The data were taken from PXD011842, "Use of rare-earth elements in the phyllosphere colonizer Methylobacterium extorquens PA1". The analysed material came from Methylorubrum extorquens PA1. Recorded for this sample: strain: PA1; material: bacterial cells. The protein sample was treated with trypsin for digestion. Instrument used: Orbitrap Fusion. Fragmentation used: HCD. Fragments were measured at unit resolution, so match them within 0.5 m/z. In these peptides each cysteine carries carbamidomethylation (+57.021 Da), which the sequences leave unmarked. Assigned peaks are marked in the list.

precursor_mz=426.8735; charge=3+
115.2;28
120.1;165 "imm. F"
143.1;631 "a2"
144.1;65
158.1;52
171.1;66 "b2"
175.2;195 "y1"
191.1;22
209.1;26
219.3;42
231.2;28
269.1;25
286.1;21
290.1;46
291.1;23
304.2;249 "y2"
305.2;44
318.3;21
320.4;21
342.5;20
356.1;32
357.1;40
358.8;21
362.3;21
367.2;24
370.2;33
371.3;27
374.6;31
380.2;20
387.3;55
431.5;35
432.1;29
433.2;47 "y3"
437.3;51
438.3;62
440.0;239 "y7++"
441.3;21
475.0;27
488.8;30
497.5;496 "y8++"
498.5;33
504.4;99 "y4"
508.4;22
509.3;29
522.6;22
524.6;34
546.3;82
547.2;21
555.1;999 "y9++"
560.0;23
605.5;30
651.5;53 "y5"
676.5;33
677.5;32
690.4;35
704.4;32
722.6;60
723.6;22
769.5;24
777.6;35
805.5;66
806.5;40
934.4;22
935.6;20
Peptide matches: {"GLDDRAFAEER": "99%"}
PTMs: none
Formula: C53H83N17O20
Calculated monoisotopic mass: 1277.6000 Da
Bond coverage: 8 of 10
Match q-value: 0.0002
Order not shown by the fragments: G1-L2, R5-A6